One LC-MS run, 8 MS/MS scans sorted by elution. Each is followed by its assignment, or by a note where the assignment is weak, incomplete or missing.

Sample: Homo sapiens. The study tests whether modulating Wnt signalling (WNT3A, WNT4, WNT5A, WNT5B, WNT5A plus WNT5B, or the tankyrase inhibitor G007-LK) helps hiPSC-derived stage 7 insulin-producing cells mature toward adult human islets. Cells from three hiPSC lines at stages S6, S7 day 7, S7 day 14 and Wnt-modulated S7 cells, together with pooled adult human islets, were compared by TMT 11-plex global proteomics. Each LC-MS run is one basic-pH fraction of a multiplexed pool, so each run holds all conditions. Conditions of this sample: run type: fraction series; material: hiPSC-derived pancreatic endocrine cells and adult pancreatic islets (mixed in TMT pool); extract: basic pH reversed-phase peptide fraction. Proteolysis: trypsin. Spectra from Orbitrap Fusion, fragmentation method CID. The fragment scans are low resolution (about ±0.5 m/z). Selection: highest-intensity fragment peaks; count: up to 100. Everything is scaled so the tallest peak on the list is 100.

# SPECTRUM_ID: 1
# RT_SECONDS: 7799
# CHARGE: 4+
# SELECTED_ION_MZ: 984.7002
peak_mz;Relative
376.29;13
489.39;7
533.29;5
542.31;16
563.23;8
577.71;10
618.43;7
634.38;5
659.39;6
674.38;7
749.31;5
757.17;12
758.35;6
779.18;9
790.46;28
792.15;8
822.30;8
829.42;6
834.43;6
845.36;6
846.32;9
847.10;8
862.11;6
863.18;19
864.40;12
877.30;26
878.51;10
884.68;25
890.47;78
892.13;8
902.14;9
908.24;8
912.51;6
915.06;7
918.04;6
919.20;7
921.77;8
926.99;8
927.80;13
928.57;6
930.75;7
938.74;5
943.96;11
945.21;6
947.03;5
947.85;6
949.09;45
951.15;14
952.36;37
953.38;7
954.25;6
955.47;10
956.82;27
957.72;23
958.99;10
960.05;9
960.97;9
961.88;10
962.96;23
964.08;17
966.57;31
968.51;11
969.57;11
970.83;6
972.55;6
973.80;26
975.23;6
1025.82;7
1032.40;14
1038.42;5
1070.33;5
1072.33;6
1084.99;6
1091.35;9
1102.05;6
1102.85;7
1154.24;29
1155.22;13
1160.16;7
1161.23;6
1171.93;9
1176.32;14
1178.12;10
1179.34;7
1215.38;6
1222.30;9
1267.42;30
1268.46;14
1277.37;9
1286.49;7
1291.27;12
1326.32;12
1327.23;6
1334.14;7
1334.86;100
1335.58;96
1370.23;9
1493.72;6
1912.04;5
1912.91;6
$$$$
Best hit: (+229.16)-M(+15.99)LLASTSSC(+57.02)ASDDFDQASYVGTNPSHSLLAGESDR isolated at M+1
ID confidence: 0.30
Alternative assignments: (+229.16)-M(+15.99)LLASTSSC(+57.02)ASDDFDQ(+0.98)ASYVGTNPSHSLLAGESDR, probability 0.10; (+229.16)-M(+15.99)LLASTSSC(+57.02)ASDDFDQASYVGTN(+0.98)PSHSLLAGESDR, probability 0.05; other, probability 0.55
Precursor neutral mass: 3934.772 Da (M+1 peak)
Marked peaks for the first candidate: y5 at 563.23; b4 at 674.38; y25+++ at 890.47; y17++ at 902.14; y18++ at 945.21; b7 at 949.09; y22++ at 1176.32; b10 at 1267.42; b22++ at 1277.37; y24++ at 1291.27; b23++ at 1334.14; y25++ at 1334.86; y26++ at 1370.23; y28++ at 1493.72

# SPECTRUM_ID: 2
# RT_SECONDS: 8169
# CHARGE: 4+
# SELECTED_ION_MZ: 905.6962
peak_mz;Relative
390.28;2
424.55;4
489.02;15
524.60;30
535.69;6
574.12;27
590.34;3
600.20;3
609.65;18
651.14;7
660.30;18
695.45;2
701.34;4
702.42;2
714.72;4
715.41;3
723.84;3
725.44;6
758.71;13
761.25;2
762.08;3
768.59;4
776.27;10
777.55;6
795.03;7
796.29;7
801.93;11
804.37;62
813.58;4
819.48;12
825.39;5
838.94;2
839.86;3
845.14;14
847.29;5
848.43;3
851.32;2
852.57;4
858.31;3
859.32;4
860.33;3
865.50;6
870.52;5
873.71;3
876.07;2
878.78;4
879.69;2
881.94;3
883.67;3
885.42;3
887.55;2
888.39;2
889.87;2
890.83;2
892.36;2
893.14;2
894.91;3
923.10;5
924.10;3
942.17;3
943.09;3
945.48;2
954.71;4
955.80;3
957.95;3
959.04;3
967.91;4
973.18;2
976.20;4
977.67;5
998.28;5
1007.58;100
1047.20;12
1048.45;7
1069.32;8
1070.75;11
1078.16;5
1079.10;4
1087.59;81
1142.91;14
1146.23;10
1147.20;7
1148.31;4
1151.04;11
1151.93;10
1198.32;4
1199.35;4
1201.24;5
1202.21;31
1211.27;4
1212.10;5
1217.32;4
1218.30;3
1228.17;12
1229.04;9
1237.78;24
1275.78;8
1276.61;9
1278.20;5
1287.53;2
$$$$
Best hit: (+229.16)-EAC(+57.02)GEAEAVATQ(+0.98)C(+57.02)PAPLIHSVEPLTGPVDGGTR
ID confidence: 0.40
Alternative assignments: (+229.16)-EAC(+57.02)GEAEAVATQC(+57.02)PAPLIHSVEPLTGPVDGGTR(+0.98), probability 0.05; other, probability 0.55
The site of the modification is ambiguous.
Precursor neutral mass: 3618.756 Da
Marked peaks for the first candidate: b5 at 776.27; y23+++ at 801.93; b13++ at 804.37; b6 at 847.29; b6 13C at 848.43; y9 at 859.32; b7 at 976.20; b8 at 1047.20; y11 at 1069.32; y22-NH3++ or y22-H2O++ at 1142.91; b9 at 1146.23; b9 13C at 1147.20; y12 at 1198.32; y23++ at 1202.21; b10 at 1217.32; b10 13C at 1218.30; y24++ at 1237.78; b22++ at 1275.78

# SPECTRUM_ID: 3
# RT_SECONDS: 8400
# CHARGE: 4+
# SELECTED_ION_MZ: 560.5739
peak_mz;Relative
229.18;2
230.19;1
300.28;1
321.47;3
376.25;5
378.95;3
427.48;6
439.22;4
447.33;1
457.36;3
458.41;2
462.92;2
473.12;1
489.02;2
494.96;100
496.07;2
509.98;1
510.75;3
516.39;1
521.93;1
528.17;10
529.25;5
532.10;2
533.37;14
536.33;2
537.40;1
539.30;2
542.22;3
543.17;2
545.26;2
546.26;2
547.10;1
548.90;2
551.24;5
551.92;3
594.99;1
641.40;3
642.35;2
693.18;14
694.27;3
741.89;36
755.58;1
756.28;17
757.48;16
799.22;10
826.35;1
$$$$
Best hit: (+229.16)-AGVALDPPVDVFVHQSK(+229.16) isolated at M+2
ID confidence: 0.98
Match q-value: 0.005
Taxon: Homo sapiens
Precursor neutral mass: 2238.266 Da (M+2 peak)
Residues the ladder does not order: A1-V3, P8-S16
Marked peaks: y1 at 376.25; b3-H2O at 439.22; b3 at 457.36; y11+++ at 494.96; b4 at 528.17; b4 13C at 529.25; y12+++ at 533.37; b5 at 641.40; b5 13C at 642.35; y10++ at 693.18; y11++ at 741.89; b6 at 756.28; y12++ at 799.22

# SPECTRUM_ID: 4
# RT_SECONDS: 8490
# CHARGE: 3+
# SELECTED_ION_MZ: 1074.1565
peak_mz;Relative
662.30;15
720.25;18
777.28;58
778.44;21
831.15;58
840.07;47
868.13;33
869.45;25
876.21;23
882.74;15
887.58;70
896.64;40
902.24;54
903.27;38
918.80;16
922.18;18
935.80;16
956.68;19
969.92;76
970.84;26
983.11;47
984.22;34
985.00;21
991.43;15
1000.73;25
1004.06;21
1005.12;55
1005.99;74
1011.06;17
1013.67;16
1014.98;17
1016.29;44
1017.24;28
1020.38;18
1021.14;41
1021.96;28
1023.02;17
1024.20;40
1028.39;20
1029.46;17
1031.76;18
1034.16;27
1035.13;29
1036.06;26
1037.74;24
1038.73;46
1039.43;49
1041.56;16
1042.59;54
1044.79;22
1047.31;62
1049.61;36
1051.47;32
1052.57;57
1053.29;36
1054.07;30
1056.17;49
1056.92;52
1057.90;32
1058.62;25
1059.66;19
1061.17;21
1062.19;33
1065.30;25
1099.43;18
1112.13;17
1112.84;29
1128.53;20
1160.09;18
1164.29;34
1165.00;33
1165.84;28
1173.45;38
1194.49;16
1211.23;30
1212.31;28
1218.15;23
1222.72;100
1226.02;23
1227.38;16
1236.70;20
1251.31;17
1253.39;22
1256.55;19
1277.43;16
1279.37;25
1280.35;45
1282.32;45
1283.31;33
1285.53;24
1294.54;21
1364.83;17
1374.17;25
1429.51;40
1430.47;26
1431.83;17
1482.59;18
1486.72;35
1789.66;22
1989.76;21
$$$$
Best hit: (+229.16)-FSHDADPEVSYNSIFAMGM(+15.99)VGSGTN(+0.98)NAR
ID confidence: 0.80
Alternative assignments: other, probability 0.20
Precursor neutral mass: 3219.448 Da
Marked peaks: y7 at 720.25; y8 at 777.28; y8 13C at 778.44; b13++ at 840.07; y9 at 876.21; b14++ at 896.64; b6 at 902.24; b6 13C at 903.27; b15++ at 969.92; y20++ at 1047.31; b18++ at 1099.43; b8 at 1128.53; y22++ at 1160.09; b19++ at 1173.45; y12 at 1211.23; y12 13C at 1212.31; b20++ at 1222.72; b9 at 1227.38; b21++ at 1251.31; y24++ at 1253.39; y13 at 1282.32; y13 13C at 1283.31; b22-H2O++ at 1285.53; b22++ at 1294.54; y14 at 1429.51; y14 13C at 1430.47

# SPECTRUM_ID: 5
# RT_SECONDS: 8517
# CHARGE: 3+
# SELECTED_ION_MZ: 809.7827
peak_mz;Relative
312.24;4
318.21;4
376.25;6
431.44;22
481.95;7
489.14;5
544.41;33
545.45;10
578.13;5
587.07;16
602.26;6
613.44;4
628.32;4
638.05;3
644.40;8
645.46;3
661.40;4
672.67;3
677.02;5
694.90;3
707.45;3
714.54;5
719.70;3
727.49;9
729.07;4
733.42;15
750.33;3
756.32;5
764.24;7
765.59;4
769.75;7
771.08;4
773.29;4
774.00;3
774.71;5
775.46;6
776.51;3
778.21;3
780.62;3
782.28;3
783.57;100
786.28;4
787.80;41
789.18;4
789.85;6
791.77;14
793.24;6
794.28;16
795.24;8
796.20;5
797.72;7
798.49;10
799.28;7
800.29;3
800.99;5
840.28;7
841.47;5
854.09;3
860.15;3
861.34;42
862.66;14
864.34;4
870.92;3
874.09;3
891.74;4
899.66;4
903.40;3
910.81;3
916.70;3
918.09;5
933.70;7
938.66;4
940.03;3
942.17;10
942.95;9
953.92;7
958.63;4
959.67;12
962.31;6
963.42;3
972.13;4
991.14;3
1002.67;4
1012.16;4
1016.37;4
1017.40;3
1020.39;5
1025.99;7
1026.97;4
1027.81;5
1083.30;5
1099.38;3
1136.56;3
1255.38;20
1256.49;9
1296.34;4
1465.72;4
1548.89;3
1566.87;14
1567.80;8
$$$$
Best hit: (+229.16)-GNVLNLN(+0.98)GAGDPLTPGYPAK(+229.16)
ID confidence: 0.90
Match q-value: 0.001
Taxon: Homo sapiens
Precursor neutral mass: 2426.326 Da
Residues the ladder does not order: G1-L4, N7-G10, P12-L13, P15-G16, P18-A19
Marked peaks: y1 at 376.25; y6++ at 431.44; y3 at 544.41; y3 13C at 545.45; y9++ at 587.07; b4 at 613.44; b11++ at 628.32; y10++ at 644.40; y4 at 707.45; b5 at 727.49; b13++ at 733.42; b14++ at 783.57; y14++ at 794.28; b16++ or y6 at 861.34; b13 at 1465.72; b14-H2O at 1548.89; b14 at 1566.87; b14 13C at 1567.80

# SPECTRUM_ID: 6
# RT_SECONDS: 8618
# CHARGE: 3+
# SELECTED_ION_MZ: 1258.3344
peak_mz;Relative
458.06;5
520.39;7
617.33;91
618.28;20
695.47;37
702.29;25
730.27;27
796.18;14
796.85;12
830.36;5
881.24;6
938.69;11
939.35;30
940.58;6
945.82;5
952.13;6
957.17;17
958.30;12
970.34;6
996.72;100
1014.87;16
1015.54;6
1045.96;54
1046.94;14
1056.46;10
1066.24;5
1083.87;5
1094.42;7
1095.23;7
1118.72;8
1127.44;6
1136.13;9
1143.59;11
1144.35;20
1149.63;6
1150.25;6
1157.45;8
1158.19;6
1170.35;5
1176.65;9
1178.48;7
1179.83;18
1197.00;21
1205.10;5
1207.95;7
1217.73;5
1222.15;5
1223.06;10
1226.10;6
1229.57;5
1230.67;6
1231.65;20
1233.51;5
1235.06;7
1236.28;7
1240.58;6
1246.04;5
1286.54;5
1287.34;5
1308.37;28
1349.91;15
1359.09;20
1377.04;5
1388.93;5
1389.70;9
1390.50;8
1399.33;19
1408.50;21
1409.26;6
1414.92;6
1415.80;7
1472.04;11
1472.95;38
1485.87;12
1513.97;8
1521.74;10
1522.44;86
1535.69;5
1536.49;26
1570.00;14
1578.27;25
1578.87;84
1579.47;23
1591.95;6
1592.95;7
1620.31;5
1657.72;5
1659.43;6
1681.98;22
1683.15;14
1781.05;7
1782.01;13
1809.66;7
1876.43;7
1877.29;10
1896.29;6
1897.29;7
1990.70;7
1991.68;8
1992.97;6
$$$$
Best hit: (+229.16)-LDEDSGK(+229.16)ADSDVADDVPVAQETVQVIPGSK(+229.16) isolated at M+1
ID confidence: 0.98
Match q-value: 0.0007
Taxon: Homo sapiens
Precursor neutral mass: 3771.981 Da (M+1 peak)
Residues the ladder does not order: L1-D2, E3-D4, S5-D9, S10-D11, V12-D15, G28-K30
Marked peaks: b2 at 458.06; y3 at 520.39; y4 at 617.33; y4 13C at 618.28; b9++ at 695.47; b4 at 702.29; y5 at 730.27; b11++ at 796.85; b15++ at 996.72; b16++ at 1045.96; y8 at 1056.46; b17++ at 1094.42; b18++ at 1144.35; y9 at 1157.45; b19++ at 1179.83; y10 at 1286.54; b21++ at 1308.37; b22++ at 1359.09; b9 at 1389.70; b9 13C at 1390.50; b23-H2O++ at 1399.33; b23++ at 1408.50; y11 at 1414.92; b24++ at 1472.04; y12 at 1485.87; b25++ at 1521.74; y26++ at 1535.69; b26++ at 1578.27; y28++ at 1657.72; y14 at 1681.98; y14 13C at 1683.15; y15 at 1781.05

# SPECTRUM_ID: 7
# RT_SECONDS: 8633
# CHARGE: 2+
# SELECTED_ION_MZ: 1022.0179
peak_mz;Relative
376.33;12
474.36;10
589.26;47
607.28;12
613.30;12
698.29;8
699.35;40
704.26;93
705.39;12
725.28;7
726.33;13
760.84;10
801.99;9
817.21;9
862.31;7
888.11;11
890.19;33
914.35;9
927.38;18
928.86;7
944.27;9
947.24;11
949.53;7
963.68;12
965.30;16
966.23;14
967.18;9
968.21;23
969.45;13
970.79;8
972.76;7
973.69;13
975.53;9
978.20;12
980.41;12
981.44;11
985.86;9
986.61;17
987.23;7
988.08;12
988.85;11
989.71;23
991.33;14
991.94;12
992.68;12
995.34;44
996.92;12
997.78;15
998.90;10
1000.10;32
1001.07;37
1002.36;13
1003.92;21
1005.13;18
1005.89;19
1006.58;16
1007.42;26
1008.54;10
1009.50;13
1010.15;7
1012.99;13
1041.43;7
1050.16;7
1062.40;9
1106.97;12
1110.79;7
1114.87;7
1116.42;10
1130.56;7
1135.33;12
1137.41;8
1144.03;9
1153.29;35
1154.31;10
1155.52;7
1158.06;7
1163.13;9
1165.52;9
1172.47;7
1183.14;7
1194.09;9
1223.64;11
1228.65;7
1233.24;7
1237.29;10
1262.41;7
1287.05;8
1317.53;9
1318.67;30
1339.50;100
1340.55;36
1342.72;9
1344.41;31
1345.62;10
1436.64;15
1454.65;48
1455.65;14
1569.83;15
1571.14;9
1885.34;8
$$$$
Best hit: (+229.16)-LMDN(+0.98)GEPELDIISNPR
ID confidence: 0.99
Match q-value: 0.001
Taxon: Homo sapiens
Precursor neutral mass: 2042.021 Da
Residues the ladder does not order: L1-M2, G5-E6, L9-D10, I11-R16
Marked peaks: b2 at 474.36; b3 at 589.26; y6 at 699.35; b4 at 704.26; b4 13C at 705.39; a6 at 862.31; b6 at 890.19; y8 at 927.38; b7 at 987.23; parent-H2O++ at 1012.99; b8 at 1116.42; y10 at 1153.29; y10 13C at 1154.31; y12 at 1339.50; y12 13C at 1340.55; b10 at 1344.41; y13-H2O at 1436.64; y13 at 1454.65; y13 13C at 1455.65; y14 at 1569.83

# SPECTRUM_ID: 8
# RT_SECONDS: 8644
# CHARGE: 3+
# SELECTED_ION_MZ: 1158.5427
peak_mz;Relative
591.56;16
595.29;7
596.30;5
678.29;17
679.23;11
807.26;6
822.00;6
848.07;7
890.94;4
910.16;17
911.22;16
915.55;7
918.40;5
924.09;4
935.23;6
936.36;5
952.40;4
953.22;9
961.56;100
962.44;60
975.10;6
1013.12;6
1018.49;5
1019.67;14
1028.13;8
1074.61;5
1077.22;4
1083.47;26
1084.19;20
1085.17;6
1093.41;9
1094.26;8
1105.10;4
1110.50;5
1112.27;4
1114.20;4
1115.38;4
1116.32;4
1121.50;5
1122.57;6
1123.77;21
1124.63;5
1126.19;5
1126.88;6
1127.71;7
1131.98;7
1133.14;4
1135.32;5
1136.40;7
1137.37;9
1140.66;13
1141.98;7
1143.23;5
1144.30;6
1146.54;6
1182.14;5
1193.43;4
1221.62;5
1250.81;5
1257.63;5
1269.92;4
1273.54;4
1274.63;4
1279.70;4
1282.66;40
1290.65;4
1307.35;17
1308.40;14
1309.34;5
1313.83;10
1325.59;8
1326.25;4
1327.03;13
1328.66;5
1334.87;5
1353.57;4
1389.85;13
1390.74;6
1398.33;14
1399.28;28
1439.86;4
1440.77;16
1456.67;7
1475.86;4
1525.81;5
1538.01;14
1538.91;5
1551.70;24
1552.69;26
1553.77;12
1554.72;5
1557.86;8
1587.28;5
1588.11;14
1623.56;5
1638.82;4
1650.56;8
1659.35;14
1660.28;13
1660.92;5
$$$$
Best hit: (+229.16)-AVYDEQ(+0.98)GTVDEDSPVLTQDRDWEAYWR
ID confidence: 0.40
Alternative assignments: (+229.16)-AVYDEQGTVDEDSPVLTQDRDWEAYWR isolated at M+1, probability 0.35; (+229.16)-AVYDEQGTVDEDSPVLTQ(+0.98)DRDWEAYWR, probability 0.15
Taxon: Homo sapiens
Precursor neutral mass: 3472.606 Da
Marked peaks for the first candidate: y4 at 595.29; b4 at 678.29; b5 at 807.26; y6 at 910.16; y15++ at 961.56; y17++ at 1083.47; b9 at 1193.43; b21++ at 1282.66; y23++ at 1398.33; y25++ at 1538.01; b12 at 1552.69; b12 13C at 1553.77; y26++ at 1587.28